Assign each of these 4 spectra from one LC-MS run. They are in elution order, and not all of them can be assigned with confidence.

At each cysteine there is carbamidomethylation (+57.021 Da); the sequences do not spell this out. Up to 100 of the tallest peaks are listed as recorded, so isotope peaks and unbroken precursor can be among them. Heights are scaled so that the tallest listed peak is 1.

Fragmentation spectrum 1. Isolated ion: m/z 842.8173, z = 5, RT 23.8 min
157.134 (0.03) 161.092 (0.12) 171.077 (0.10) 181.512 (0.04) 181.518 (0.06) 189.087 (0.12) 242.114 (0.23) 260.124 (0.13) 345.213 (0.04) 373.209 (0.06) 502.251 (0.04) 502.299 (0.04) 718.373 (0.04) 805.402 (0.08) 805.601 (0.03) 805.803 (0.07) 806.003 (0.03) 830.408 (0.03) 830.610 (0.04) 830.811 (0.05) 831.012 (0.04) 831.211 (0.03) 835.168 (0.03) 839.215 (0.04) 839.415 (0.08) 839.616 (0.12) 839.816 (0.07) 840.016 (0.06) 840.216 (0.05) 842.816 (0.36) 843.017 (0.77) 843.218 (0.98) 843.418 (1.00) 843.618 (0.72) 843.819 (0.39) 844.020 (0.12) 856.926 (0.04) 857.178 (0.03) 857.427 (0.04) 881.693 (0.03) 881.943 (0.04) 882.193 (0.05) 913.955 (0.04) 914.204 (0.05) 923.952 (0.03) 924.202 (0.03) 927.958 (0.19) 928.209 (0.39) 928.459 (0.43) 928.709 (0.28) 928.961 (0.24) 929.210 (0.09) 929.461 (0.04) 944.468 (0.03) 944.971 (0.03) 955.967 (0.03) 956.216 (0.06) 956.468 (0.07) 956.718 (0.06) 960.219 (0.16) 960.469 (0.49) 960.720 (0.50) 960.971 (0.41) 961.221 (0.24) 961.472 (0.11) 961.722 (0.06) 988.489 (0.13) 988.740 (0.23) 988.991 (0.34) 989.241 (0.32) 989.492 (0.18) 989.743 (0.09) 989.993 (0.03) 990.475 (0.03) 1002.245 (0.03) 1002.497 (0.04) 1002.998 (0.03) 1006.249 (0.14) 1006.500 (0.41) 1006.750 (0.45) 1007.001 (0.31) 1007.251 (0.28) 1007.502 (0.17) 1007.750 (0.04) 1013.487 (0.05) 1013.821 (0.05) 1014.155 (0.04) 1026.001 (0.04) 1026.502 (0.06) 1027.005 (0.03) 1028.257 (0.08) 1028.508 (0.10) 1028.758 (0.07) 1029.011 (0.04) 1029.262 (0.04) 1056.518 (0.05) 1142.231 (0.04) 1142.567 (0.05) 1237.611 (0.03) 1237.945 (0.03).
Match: TSALEGEVSGLKAEVSENETKYHMLHCQLHITDQNIK, 90%
Protein: Intraflagellar transport protein 81 (IFT81, Q68RJ5)
Position in protein: 544-580
Ions assigned: 161.092 = a2, 171.077 = b2-H2O, 189.087 = b2, 242.114 = b3-H2O, 260.124 = b3, 345.213 = a4, 373.209 = b4, 502.251 = b5, 502.299 = y4, 718.373 = y6, 839.215 = prec-H2O^5, 839.415 = prec-NH3^5, 839.616 = prec-NH3^5 M+1, 839.816 = prec-NH3^5 M+2, 840.016 = prec-NH3^5 M+3, 842.816 = prec^5, 843.017 = prec^5 M+1, 843.218 = prec^5 M+2, 843.418 = prec^5 M+3, 944.468 = y15++, 944.971 = y15++ M+1, 1013.487 = y25+++, 1013.821 = y25+++ M+1, 1014.155 = y25+++ M+2, 1026.001 = y16++, 1026.502 = b11-H2O

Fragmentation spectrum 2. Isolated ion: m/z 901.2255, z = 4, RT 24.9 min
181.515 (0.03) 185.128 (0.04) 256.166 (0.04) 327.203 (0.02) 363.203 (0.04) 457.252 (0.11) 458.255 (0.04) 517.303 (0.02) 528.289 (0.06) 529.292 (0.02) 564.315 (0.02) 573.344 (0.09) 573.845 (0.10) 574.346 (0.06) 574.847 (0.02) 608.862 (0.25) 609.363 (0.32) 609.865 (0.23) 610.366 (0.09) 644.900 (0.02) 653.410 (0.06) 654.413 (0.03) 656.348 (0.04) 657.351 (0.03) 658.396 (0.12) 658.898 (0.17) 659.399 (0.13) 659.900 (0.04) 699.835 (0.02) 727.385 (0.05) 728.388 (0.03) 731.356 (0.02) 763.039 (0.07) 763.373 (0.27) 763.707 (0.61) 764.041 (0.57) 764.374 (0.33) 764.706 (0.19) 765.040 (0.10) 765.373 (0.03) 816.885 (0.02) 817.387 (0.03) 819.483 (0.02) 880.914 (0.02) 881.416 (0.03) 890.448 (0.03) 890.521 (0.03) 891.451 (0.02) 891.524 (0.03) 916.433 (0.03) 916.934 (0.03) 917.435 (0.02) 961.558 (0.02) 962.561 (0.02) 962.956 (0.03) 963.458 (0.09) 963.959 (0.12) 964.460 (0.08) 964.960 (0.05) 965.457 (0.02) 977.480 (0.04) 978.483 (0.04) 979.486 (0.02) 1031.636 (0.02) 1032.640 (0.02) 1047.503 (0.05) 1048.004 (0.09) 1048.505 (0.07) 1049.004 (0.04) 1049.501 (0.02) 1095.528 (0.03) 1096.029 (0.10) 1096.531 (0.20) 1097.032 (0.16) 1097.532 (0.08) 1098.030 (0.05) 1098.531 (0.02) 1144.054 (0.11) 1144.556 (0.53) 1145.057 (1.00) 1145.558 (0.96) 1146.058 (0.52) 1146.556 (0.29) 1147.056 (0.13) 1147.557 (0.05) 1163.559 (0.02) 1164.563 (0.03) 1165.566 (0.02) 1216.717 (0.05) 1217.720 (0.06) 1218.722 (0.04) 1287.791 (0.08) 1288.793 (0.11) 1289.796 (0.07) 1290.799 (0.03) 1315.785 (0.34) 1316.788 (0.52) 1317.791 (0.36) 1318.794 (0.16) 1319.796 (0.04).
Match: LAAAGLRPPALNAVPPPAPPSHGGASAWSYAQAPGAGR, 99%
Protein: non-specific serine/threonine protein kinase (CHLRE_12g560350v5, A0A2K3D5H6)
Position in protein: 431-468
Ions assigned: 185.128 = b2, 256.166 = b3, 327.203 = b4, 363.203 = internal PPPA, 457.252 = y5, 458.255 = y5 M+1, 528.289 = y6, 529.292 = y6 M+1, 564.315 = internal PPALNA, 573.344 = b12++, 573.845 = b12++ M+1, 574.346 = b12++ M+2, 574.847 = b12++ M+3, 608.862 = b13++, 609.363 = b13++ M+1, 609.865 = b13++ M+2, 610.366 = b13++ M+3, 653.410 = b7, 654.413 = b7 M+1, 656.348 = y7, 657.351 = y7 M+1, 658.396 = b14++, 658.898 = b14++ M+1, 659.399 = b14++ M+2, 659.900 = b14++ M+3, 727.385 = y8, 728.388 = y8 M+1, 763.039 = y24+++, 890.448 = y9, 891.451 = y9 M+1, 962.956 = y20++, 977.480 = y10, 978.483 = y10 M+1, 979.486 = y10 M+2, 1031.636 = b11, 1032.640 = b11 M+1, 1095.528 = y23++, 1144.054 = y24++, 1163.559 = y11, 1164.563 = y11 M+1, 1165.566 = y11 M+2, 1216.717 = b13, 1217.720 = b13 M+1, 1218.722 = b13 M+2, 1287.791 = a14, 1288.793 = a14 M+1, 1289.796 = a14 M+2, 1290.799 = a14 M+3, 1315.785 = b14, 1316.788 = b14 M+1, 1317.791 = b14 M+2, 1318.794 = b14 M+3

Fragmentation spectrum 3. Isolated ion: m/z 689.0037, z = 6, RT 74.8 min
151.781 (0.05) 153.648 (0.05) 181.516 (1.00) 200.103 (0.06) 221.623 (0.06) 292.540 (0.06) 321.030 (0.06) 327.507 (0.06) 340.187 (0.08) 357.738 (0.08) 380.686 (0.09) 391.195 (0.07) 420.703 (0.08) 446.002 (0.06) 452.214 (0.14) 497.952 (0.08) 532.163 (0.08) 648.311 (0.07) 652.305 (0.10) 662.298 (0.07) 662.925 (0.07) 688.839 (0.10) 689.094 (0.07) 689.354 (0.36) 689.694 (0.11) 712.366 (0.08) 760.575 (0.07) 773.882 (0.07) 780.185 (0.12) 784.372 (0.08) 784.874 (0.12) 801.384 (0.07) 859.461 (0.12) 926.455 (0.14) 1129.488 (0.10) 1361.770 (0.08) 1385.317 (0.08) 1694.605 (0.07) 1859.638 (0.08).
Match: QFAAQDVAELVHGEGVAQPPQELFPLEVFDNTNFESR, 60%
Ions assigned: 391.195 = y3, 652.305 = y5, 784.372 = y13++, 784.874 = y13++ M+1, 1129.488 = y9

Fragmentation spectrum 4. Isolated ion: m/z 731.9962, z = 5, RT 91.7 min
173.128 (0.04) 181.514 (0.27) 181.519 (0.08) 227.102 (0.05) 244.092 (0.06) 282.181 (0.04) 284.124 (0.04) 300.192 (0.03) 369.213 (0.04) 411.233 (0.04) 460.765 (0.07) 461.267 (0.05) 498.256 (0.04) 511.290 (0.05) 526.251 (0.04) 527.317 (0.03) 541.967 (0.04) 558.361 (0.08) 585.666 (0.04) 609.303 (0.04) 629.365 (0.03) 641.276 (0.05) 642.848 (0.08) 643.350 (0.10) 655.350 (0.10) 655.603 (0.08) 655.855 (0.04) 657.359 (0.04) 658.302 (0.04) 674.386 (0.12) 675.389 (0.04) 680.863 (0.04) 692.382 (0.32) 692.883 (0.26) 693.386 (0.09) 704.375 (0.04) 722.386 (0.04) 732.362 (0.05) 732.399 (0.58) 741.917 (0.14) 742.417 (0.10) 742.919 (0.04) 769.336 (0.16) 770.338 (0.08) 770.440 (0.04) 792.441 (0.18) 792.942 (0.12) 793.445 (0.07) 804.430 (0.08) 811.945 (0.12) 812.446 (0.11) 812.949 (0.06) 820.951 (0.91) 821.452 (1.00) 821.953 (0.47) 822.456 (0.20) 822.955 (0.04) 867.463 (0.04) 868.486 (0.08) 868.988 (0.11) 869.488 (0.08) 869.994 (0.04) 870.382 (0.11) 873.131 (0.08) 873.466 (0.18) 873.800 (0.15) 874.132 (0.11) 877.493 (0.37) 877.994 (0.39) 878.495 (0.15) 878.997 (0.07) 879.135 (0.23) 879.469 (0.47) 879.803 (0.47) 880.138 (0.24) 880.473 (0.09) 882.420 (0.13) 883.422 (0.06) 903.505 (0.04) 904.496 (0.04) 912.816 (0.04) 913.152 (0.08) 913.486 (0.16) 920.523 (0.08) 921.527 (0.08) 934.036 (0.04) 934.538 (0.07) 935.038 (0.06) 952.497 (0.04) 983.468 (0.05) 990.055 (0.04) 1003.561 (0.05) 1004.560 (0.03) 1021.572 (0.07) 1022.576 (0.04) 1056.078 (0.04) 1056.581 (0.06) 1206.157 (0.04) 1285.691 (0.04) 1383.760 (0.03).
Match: VSLLNFFVTPEGLEDQLLGTVVTQERPDLANLK, 99%
Protein: Uncharacterized protein (CHLRE_09g392282v5, A0A2K3DE97)
Position in protein: 3228-3260
Ions assigned: 227.102 = internal PE, 244.092 = internal DQ, 282.181 = b3-H2O, 284.124 = internal PEG, 300.192 = b3, 526.251 = internal PEGLE, 527.317 = b5, 558.361 = y5, 641.276 = internal PEGLED, 642.848 = y11++, 643.350 = y11++ M+1, 657.359 = b6-NH3, 674.386 = b6, 675.389 = b6 M+1, 692.382 = y12++, 692.883 = y12++ M+1, 693.386 = y12++ M+2, 741.917 = y13++, 742.417 = y13++ M+1, 742.919 = y13++ M+2, 770.440 = y7, 792.441 = y14++, 792.942 = y14++ M+1, 793.445 = y14++ M+2, 804.430 = b7-NH3, 811.945 = y15-H2O++, 812.446 = y15-H2O++ M+1, 812.949 = y15-H2O++ M+2, 820.951 = y15++, 821.452 = b7, 822.456 = b7 M+1, 868.486 = y16-H2O++, 868.988 = y16-H2O++ M+1, 869.488 = y16-H2O++ M+2, 869.994 = y16-H2O++ M+3, 877.493 = y16++, 877.994 = y16++ M+1, 878.495 = y16++ M+2, 878.997 = y16++ M+3, 879.135 = y24+++, 879.469 = y24+++ M+1, 879.803 = y24+++ M+2, 880.138 = y24+++ M+3, 912.816 = y25+++, 913.152 = y25+++ M+1, 913.486 = y25+++ M+2, 920.523 = b8, 921.527 = b8 M+1, 934.036 = y17++, 934.538 = y17++ M+1, 935.038 = y17++ M+2, 1003.561 = b9-H2O, 1004.560 = b9-H2O M+1, 1021.572 = b9, 1022.576 = b9 M+1, 1383.760 = y12

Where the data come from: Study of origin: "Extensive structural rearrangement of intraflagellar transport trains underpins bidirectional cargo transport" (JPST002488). The origin of the sample is Chlamydomonas reinhardtii. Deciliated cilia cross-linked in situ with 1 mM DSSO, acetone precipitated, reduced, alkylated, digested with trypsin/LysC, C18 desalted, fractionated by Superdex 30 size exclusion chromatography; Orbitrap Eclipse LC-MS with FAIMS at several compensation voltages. Experimental condition: strain: CC-4422 (dhc1b-3, mt+); genotype: dhc1b-3 temperature-sensitive dynein-2 heavy chain mutant; material: cilia; treatment: 34 °C for 10 hours, in situ DSSO cross-linking; medium: Tris-acetate-phosphate (TAP); extract: DSSO cross-linked peptides, size exclusion chromatography fraction; fraction: SEC B2. The digesting enzyme was trypsin. The instrument in this experiment was Orbitrap Eclipse.